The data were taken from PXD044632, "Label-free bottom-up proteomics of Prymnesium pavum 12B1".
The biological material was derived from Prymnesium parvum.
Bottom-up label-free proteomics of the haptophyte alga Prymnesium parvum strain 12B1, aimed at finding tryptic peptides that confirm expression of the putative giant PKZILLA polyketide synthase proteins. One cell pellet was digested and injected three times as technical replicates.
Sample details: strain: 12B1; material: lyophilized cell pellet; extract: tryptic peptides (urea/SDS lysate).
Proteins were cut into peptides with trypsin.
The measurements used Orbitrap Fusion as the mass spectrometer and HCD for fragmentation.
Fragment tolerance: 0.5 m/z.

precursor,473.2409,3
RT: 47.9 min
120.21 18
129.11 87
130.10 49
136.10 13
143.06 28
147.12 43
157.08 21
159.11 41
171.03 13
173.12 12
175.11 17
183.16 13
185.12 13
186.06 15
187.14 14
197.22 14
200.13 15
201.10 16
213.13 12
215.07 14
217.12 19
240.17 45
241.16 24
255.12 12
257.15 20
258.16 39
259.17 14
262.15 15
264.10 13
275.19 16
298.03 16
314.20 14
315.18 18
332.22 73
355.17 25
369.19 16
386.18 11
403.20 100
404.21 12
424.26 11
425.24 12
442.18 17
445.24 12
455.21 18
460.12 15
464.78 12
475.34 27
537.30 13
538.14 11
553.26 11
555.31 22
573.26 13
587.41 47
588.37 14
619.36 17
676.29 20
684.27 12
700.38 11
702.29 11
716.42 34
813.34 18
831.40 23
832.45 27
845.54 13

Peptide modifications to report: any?
No, nothing to report.

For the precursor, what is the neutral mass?
Take the m/z, subtract 1.00728, multiply what remains by 3, and you get 1416.701 Da.

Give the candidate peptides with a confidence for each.
EKDSIEELAAGQK (prob. 98%)

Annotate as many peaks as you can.
  129.11 y1-H2O
  147.12 y1
  240.17 b2-H2O
  257.15 y2-H2O
  258.16 b2
  275.19 y2
  314.20 y3-H2O
  315.18 y3-NH3
  332.22 y3
  355.17 b3-H2O
  386.18 y4-NH3
  403.20 y4
  404.21 y4+i
  442.18 b4-H2O
  555.31 b5-H2O
  573.26 b5
  587.41 y6
  588.37 y6+i
  702.29 b6
  716.42 y7
  813.34 b7-H2O
  831.40 b7
  845.54 y8